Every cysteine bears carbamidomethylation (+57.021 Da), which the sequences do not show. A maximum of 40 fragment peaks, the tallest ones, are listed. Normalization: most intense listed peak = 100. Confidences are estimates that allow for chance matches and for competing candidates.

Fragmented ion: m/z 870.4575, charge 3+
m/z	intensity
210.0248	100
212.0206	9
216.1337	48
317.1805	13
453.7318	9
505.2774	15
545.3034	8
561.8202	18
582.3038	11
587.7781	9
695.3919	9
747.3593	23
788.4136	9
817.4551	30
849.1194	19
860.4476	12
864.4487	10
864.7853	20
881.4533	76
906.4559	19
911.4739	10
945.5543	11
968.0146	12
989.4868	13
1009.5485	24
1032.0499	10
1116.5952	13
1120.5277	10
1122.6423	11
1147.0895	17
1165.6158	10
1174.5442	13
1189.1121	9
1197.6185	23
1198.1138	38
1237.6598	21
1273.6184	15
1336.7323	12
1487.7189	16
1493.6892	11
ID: SKTTEQLQEEVVDLKGELFM[Oxidation]LR
Confidence: 99%
Competing matches: none
Mods: oxidation on M20
Theoretical neutral mass: 2608.3418 Da
Precursor error: +3.4 ppm
Cleavages seen: 13 of 21
Protein match: Large ribosomal subunit protein uL29c (RPL29, Q9FJP3)
Protein positions: 72-93
Order not fixed by the main ion series: S1-K2, T4-E5, Q8-E10, G16-E17, F19-R22
Explained peaks:
210.0248	100	none
212.0206	9	none
216.1337	48	b2+
317.1805	13	b3+
453.7318	9	none
505.2774	15	y8++
545.3034	8	none
561.8202	18	y9++
582.3038	11	y4+
587.7781	9	b10++
695.3919	9	y5+
747.3593	23	none
788.4136	9	b7+
817.4551	30	y7-CH4SO+
849.1194	19	p-CH4SO+++
860.4476	12	none
864.4487	10	p-H2O+++
864.7853	20	p-NH3+++
881.4533	76	y7+
906.4559	19	none
911.4739	10	y15++
945.5543	11	y8-CH4SO+
968.0146	12	y16++
989.4868	13	none
1009.5485	24	y8+
1032.0499	10	y17++
1116.5952	13	none
1120.5277	10	none
1122.6423	11	y9+
1147.0895	17	y19++
1165.6158	10	y20-CH4SO++
1174.5442	13	none
1189.1121	9	none
1197.6185	23	y20++
1198.1138	38	y20++ iso1
1237.6598	21	y10+
1273.6184	15	b11+
1336.7323	12	y11+
1487.7189	16	b13+
1493.6892	11	none

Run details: Sampled organism(s): Arabidopsis thaliana. The instrument used was Q Exactive.